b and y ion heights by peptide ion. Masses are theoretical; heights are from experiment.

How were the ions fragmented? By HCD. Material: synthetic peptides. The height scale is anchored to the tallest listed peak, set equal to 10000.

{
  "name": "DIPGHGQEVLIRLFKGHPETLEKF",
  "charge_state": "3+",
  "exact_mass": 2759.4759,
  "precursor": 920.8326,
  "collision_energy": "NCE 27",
  "peaks": {"166.09": [1146, "y1"],"229.12": [2283, "b2"],"294.18": [4815, "y2"],"383.19": [1090, "b4"],"423.22": [1372, "y3"],"520.25": [1905, "b5"],"637.36": [2191, "y5"],"863.45": [4148, "y7"],"949.52": [3603, "b17^2"],"964.06": [1354, "y16^2"],"1057.53": [1799, "y9"],"1062.57": [1518, "b19^2"],"1121.12": [8658, "y19^2"],"1169.64": [1656, "b21^2"],"1189.65": [1550, "y20^2"],"1218.16": [3195, "y21^2"],"1234.16": [1427, "b22^2"],"1266.69": [10000, "y22^2"]}
}

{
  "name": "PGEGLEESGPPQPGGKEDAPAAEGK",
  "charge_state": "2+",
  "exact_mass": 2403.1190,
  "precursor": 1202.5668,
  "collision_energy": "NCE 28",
  "peaks": {"284.12": [573, "b3"],"333.18": [972, "y3"],"341.15": [686, "b4"],"404.21": [2766, "y4"],"454.23": [1129, "b5"],"475.25": [792, "y5"],"565.28": [676, "y12^2"],"572.30": [10000, "y6"],"583.27": [1588, "b6"],"643.34": [8999, "y7"],"712.31": [2703, "b7"],"758.37": [1606, "y8"],"799.35": [2155, "b8"],"856.37": [3154, "b9"],"887.41": [1171, "y9"],"1061.01": [1348, "y22^2"],"1072.53": [611, "y11"],"1101.00": [1851, "b23^2"],"1129.55": [1199, "y12"],"1154.04": [618, "y24^2"],"1178.53": [7354, "b12"],"1226.60": [9980, "y13"],"1451.71": [941, "y15"],"1548.77": [3203, "y16"],"1605.79": [1383, "y17"],"1692.82": [1226, "y18"],"1761.79": [1826, "b18"],"1832.83": [1099, "b19"]}
}

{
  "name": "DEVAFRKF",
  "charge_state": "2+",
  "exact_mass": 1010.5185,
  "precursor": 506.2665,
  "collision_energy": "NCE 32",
  "peaks": {"166.09": [420, "y1"],"245.08": [7573, "b2"],"294.18": [411, "y2"],"299.18": [166, "y4^2"],"334.70": [580, "y5^2"],"344.15": [1134, "b3"],"384.23": [1556, "y6^2"],"415.18": [218, "b4"],"448.75": [259, "y7^2"],"450.28": [668, "y3"],"597.35": [3301, "y4"],"668.39": [10000, "y5"],"718.35": [170, "b6"],"767.46": [5195, "y6"],"846.45": [234, "b7"]}
}

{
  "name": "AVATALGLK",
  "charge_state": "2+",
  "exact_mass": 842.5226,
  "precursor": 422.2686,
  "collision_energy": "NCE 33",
  "peaks": {"147.11": [1029, "y1"],"171.11": [4363, "b2"],"242.15": [768, "b3"],"260.20": [891, "y2"],"317.22": [3132, "y3"],"343.20": [594, "b4"],"414.23": [1181, "b5"],"430.30": [1992, "y4"],"501.34": [1943, "y5"],"527.32": [359, "b6"],"602.39": [2534, "y6"],"673.42": [10000, "y7"],"772.49": [314, "y8"]}
}

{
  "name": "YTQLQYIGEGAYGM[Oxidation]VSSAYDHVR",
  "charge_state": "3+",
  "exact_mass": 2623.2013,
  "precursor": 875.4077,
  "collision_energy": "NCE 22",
  "peaks": {"265.12": [881, "b2"],"393.18": [1594, "b3"],"467.72": [278, "y8^2"],"506.26": [1692, "b4"],"619.29": [364, "y11^2"],"634.32": [2168, "b5"],"689.34": [371, "y5"],"700.82": [983, "y12^2"],"736.34": [638, "y13^2"],"764.85": [1868, "y14^2"],"797.38": [1660, "b6"],"829.37": [1201, "y15^2"],"847.41": [785, "y7"],"857.88": [10000, "y16^2"],"910.47": [1742, "b7"],"914.42": [6211, "y17^2"],"934.44": [1124, "y8"],"995.95": [9004, "y18^2"],"1059.98": [6831, "y19^2"],"1096.53": [274, "b9"],"1116.52": [5254, "y20^2"],"1180.54": [2471, "y10"],"1180.55": [2471, "y21^2"],"1231.08": [256, "y22^2"],"1237.56": [369, "y11"],"1387.65": [302, "b12"]}
}

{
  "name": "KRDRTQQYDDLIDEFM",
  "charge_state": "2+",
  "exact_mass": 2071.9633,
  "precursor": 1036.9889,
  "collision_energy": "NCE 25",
  "peaks": {"285.20": [116, "b2"],"297.13": [125, "y2"],"400.23": [856, "b3"],"596.30": [3054, "b9^2"],"653.81": [3716, "b10^2"],"710.35": [430, "b11^2"],"766.89": [665, "b12^2"],"767.36": [886, "y6"],"824.41": [10000, "b13^2"],"882.39": [549, "y7"],"888.93": [1768, "b14^2"],"962.46": [959, "b15^2"],"972.94": [547, "y15^2"],"1191.59": [771, "b9"],"1306.61": [484, "b10"]}
}

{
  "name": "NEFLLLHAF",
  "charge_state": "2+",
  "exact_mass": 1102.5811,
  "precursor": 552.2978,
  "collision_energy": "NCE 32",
  "peaks": {"166.09": [3462, "y1"],"244.09": [7305, "b2"],"374.18": [10000, "y3"],"391.16": [5015, "b3"],"487.27": [3108, "y4"],"600.35": [4580, "y5"],"713.43": [5029, "y6"],"860.50": [3357, "y7"]}
}

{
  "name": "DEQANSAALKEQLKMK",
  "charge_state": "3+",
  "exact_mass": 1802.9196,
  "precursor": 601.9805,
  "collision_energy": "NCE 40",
  "peaks": {"147.11": [10000, "y1"],"245.08": [4988, "b2"],"278.15": [3184, "y2"],"373.14": [1061, "b3"],"406.25": [1495, "y3"],"452.77": [394, "y7^2"],"509.31": [735, "y8^2"],"519.33": [742, "y4"],"544.83": [920, "y9^2"],"623.86": [911, "y11^2"],"647.39": [881, "y5"],"680.88": [494, "y12^2"],"716.40": [877, "y13^2"],"776.43": [1965, "y6"],"904.53": [1370, "y7"],"1017.61": [862, "y8"],"1088.65": [933, "y9"],"1159.69": [409, "y10"]}
}

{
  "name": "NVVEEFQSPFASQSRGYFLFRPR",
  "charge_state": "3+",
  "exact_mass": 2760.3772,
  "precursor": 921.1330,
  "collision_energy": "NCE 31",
  "peaks": {"175.12": [727, "y1"],"214.12": [10000, "b2"],"272.17": [787, "y2"],"313.19": [4998, "b3"],"442.23": [1628, "b4"],"571.27": [1184, "b5"],"649.86": [358, "y10^2"],"718.34": [253, "b6"],"757.40": [803, "y12^2"],"792.92": [544, "y13^2"],"846.40": [323, "b7"],"866.46": [508, "y14^2"],"914.98": [4583, "y15^2"],"958.50": [5410, "y16^2"],"1022.53": [3845, "y17^2"],"1096.06": [3613, "y18^2"],"1160.58": [3335, "y19^2"],"1225.11": [5688, "y20^2"],"1274.64": [4089, "y21^2"]}
}

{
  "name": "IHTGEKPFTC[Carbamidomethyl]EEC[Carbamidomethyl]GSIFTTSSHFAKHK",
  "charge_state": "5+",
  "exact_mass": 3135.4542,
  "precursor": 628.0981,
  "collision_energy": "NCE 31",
  "peaks": {"147.11": [2360, "y1"],"251.15": [5605, "b2"],"284.17": [2284, "y2"],"352.20": [1113, "b3"],"412.27": [548, "y3"],"427.74": [563, "y7^2"],"471.25": [649, "y8^2"],"483.30": [505, "y4"],"506.27": [1144, "b9^2"],"521.78": [3499, "y9^2"],"538.26": [1182, "b5"],"572.30": [7515, "y10^2"],"586.28": [1643, "b10^2"],"645.83": [10000, "y11^2"],"650.80": [2522, "b11^2"],"666.36": [864, "b6"],"702.38": [2072, "y12^2"],"715.32": [3750, "b12^2"],"745.89": [944, "y13^2"],"767.43": [908, "y6"],"774.40": [1744, "y14^2"],"823.85": [1375, "b14^2"],"867.37": [2037, "b15^2"],"941.50": [771, "y8"]}
}

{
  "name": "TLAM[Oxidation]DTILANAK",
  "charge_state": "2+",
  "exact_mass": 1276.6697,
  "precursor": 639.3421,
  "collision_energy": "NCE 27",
  "peaks": {"147.11": [519, "y1"],"215.14": [7051, "b2"],"218.15": [1107, "y2"],"286.18": [2690, "b3"],"332.19": [1725, "y3"],"403.23": [2725, "y4"],"433.21": [1246, "b4"],"496.76": [1661, "y9^2"],"516.31": [3821, "y5"],"532.28": [6133, "y10^2"],"548.24": [731, "b5"],"588.82": [975, "y11^2"],"629.40": [2267, "y6"],"649.29": [387, "b6"],"730.45": [2651, "y7"],"762.37": [456, "b7"],"845.47": [7349, "y8"],"992.51": [4441, "y9"],"1063.55": [10000, "y10"]}
}

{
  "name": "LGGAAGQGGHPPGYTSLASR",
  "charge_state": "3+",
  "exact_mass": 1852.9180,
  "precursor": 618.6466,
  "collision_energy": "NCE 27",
  "peaks": {"171.11": [2303, "b2"],"175.12": [1061, "y1"],"228.13": [2184, "b3"],"299.17": [1775, "b4"],"524.77": [3977, "y10^2"],"610.79": [2349, "b14^2"],"650.33": [2888, "y13^2"],"714.35": [1443, "y14^2"],"742.87": [9829, "y15^2"],"778.38": [9487, "y16^2"],"806.39": [1514, "b10"],"813.90": [1362, "y17^2"],"842.41": [4153, "y18^2"],"870.92": [10000, "y19^2"],"951.49": [1214, "y9"],"1048.54": [3872, "y10"]}
}

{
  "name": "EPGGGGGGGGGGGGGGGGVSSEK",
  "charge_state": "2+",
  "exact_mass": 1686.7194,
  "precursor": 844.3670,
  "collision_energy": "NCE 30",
  "peaks": {"147.11": [1915, "y1"],"227.10": [396, "b2"],"276.16": [1677, "y2"],"341.15": [175, "b4"],"363.19": [5098, "y3"],"398.17": [482, "b5"],"450.22": [10000, "y4"],"455.19": [433, "b6"],"512.21": [335, "b7"],"531.74": [249, "y14^2"],"549.29": [1228, "y5"],"560.25": [284, "y15^2"],"569.23": [375, "b8"],"588.77": [638, "y16^2"],"606.31": [2255, "y6"],"617.28": [1155, "y17^2"],"626.25": [273, "b9"],"645.79": [1814, "y18^2"],"663.33": [2593, "y7"],"674.30": [1924, "y19^2"],"683.27": [301, "b10"],"702.81": [1080, "y20^2"],"720.35": [2803, "y8"],"731.32": [3462, "y21^2"],"740.30": [280, "b11"],"777.37": [3379, "y9"],"779.85": [6582, "y22^2"],"797.32": [318, "b12"],"834.40": [3879, "y10"],"891.42": [4773, "y11"],"948.44": [5352, "y12"],"968.38": [312, "b15"],"1005.46": [5562, "y13"],"1062.48": [6050, "y14"],"1119.50": [6479, "y15"],"1139.45": [306, "b18"],"1176.52": [5015, "y16"],"1233.55": [4766, "y17"],"1238.51": [286, "b19"],"1290.57": [2944, "y18"],"1347.59": [1246, "y19"],"1404.61": [583, "y20"],"1461.63": [1774, "y21"]}
}

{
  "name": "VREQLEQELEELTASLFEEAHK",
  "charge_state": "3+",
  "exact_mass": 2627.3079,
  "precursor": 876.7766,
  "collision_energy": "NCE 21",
  "peaks": {"147.11": [1512, "y1"],"284.17": [1359, "y2"],"355.21": [923, "y3"],"480.74": [1521, "y8^2"],"484.25": [2231, "y4"],"516.26": [1085, "y9^2"],"563.30": [1665, "b9^2"],"566.79": [1567, "y10^2"],"613.29": [2059, "y5"],"623.33": [1049, "y11^2"],"627.82": [1941, "b10^2"],"687.85": [1162, "y12^2"],"692.34": [10000, "b11^2"],"748.88": [6221, "b12^2"],"752.37": [953, "y13^2"],"760.36": [6772, "y6"],"799.41": [5122, "b13^2"],"834.93": [2091, "b14^2"],"873.43": [4092, "y15^2"],"873.45": [4092, "y7"],"960.48": [7793, "y8"],"1008.52": [1520, "b17^2"],"1012.51": [1831, "b8"],"1031.52": [6309, "y9"],"1132.56": [6431, "y10"],"1245.65": [1241, "y11"],"1383.68": [1871, "b11"]}
}